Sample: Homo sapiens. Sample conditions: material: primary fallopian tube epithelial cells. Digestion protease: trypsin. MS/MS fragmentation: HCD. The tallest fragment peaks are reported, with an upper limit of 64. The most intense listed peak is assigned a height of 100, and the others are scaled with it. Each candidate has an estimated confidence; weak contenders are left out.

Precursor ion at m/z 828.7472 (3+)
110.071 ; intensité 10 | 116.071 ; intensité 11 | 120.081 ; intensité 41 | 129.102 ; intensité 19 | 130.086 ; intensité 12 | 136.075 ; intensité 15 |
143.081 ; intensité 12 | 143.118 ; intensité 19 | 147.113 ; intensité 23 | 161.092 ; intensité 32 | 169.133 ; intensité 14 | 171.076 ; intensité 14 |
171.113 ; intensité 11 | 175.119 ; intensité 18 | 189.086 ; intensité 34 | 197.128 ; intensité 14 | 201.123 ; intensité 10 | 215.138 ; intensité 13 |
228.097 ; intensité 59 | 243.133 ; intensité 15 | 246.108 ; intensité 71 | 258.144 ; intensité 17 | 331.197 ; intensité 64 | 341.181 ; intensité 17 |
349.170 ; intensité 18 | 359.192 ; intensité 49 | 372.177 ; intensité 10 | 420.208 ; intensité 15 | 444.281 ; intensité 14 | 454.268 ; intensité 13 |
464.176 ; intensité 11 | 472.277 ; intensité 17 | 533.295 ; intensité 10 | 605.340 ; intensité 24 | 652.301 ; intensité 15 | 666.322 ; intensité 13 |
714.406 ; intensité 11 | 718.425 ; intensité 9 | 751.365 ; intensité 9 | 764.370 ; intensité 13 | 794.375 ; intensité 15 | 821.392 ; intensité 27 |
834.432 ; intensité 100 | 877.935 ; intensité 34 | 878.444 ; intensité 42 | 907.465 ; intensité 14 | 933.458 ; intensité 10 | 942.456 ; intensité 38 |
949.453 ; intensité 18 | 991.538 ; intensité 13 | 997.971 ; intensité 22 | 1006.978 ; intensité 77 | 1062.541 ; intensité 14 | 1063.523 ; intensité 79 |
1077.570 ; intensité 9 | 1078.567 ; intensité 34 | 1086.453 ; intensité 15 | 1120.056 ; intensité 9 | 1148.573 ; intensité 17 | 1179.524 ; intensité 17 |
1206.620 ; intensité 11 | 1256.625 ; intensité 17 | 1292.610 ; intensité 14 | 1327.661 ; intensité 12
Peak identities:
147.113 y1 +K
349.170 y3 +SD
420.208 y4 +A
533.295 y5 +L
834.432 y8 +PGF
949.453 y9 +D
1062.541 y10 +L
1256.625 y12 +GH
1327.661 y13 +A
764.370 y15²⁺ +AE
821.392 y16²⁺ +N
877.935 y17²⁺ +L
942.456 y18²⁺ +E
1006.978 y19²⁺ +E
1063.523 y20²⁺ +L
1120.056 y21²⁺ +L
1148.573 y22²⁺ +G
189.086 b2 +TS
246.108 b3 +G
359.192 b4 +L
472.277 b5 +L
129.102 y1-H2O
130.086 y1-NH3
258.144 y5-H2O²⁺
933.458 y18-H2O²⁺
997.971 y19-H2O²⁺
171.076 b2-H2O
228.097 b3-H2O
341.181 b4-H2O
454.268 b5-H2O
161.092 a2
331.197 a4
444.281 a5
143.118 internal GL-CO
171.113 internal GL
215.138 internal LE-CO
243.133 internal LE
372.177 internal LEE
110.071 H immonium
120.081 F immonium
878.444 y17²⁺ 13C
Matches:
* TSGLLEELNAEAGHLDPGFLASDK (confident, 99%)
Modifications: none
Elemental formula: C108H170N28O39
Monoisotopic mass: 2483.2180 Da
Backbone bonds with an ion: 17 of 23
From protein: Protein ARK2N (ARK2N, Q96B23)
Position in protein: 288-311
Observed mass: 2483.220 Da
Order taken from the database: T1-S2, A10-E11, G13-H14, P17-F19, S22-D23